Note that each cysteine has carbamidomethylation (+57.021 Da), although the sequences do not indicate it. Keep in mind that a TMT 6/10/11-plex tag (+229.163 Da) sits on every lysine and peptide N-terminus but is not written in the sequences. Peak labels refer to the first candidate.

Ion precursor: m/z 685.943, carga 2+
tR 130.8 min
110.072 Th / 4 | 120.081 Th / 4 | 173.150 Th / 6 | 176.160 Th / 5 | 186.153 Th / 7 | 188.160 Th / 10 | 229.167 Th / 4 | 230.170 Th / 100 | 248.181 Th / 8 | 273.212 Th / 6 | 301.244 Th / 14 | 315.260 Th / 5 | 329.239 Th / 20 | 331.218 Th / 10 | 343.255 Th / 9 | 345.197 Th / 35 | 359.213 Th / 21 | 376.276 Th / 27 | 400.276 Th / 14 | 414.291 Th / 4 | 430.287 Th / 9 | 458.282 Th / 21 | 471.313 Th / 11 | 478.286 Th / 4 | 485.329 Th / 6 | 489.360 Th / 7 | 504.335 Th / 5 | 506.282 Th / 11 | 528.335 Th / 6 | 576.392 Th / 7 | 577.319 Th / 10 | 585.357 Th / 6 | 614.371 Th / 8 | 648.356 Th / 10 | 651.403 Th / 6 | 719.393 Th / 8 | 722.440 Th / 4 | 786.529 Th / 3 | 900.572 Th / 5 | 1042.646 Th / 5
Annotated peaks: whole tag (230.170) | a1 (301.244) | b1 (329.239) | y1 (376.276) | b2 (400.276) | b3 (471.313) | y2 (489.360) | b4 (528.335) | y3 (576.392) | b5 (585.357) | y5 (786.529) | y7 (900.572) | y9 (1042.646)
Match: VAAGGPLSLK
Confidence in the match: firm
Alternatives: none
PTMs: only the fixed ones; Elemental formula: C57[13C]8H113N13[15N]2O16; Matched intensity: 48%; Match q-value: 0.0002; Measured neutral mass: 1369.871 Da
Likely also present: EFAAAFQK/2 at m/z 685.40, with y2 (504.335) | b2 (506.282) | b3 (577.319) | b4 (648.356) | y3 (651.403) | b5 (719.393) | y4 (722.440)

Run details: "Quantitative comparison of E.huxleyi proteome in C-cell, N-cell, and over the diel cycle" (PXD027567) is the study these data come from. The sample is from Emiliania huxleyi. The digest was prepared with trypsin. The measurements used Q Exactive HF as the mass spectrometer and HCD for fragmentation.